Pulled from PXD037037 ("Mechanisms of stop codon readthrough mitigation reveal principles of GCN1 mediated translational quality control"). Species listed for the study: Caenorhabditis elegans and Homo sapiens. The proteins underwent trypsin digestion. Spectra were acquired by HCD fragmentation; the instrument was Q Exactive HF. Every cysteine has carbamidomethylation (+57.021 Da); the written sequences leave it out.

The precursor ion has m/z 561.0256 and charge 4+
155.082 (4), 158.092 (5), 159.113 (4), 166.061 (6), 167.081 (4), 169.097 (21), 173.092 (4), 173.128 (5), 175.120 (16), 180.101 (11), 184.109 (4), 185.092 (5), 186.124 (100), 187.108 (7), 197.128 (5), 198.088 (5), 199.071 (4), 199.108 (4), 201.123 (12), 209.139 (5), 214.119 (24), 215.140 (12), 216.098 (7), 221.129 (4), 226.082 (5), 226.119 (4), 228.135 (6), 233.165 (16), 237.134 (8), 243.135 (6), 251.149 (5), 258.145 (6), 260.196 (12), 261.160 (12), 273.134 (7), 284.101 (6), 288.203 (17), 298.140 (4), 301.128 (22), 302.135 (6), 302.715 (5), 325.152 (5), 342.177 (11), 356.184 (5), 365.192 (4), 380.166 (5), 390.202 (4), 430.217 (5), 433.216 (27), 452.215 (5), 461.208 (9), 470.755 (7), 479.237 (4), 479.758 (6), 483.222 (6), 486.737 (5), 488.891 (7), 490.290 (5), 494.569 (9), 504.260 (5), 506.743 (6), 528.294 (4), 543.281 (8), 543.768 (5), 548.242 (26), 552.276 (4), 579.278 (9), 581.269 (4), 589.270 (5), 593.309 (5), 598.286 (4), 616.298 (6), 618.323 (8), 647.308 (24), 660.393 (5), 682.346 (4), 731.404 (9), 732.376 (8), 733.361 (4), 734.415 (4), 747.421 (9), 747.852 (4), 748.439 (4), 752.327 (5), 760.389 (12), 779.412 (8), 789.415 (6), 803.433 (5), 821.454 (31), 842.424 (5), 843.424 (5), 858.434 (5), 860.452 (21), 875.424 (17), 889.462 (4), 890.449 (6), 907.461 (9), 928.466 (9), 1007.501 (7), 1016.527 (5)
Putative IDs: {"NQHVHLENLGSHDIVDGNSR": 0.99}
PTMs: none
Elemental formula: C92H145N33O33
Precursor error: +2.2 ppm
Measured neutral mass: 2240.073 Da
Stretches of unproven order: N1-H3, G10-S11, G17-S19
Peak assignments: y(1)-NH3+ 158.092; y(1)+ 175.120; b(2)-NH3+ 226.082; int(LGS) 258.145; b(6)-H2O++ 356.184; b(6)++ 365.192; b(3)+ 380.166; y(4)+ 433.216; b(4)+ 479.237; b(8)++ 486.737; b(13)+++ 494.569; y(9)++ 506.743; b(9)++ 543.281; y(5)+ 548.242; b(5)-H2O+ 598.286; b(5)+ 616.298; y(6)+ 647.308; y(14)-H2O++ 747.852; y(7)+ 760.389; b(7)+ 858.434; y(8)+ 875.424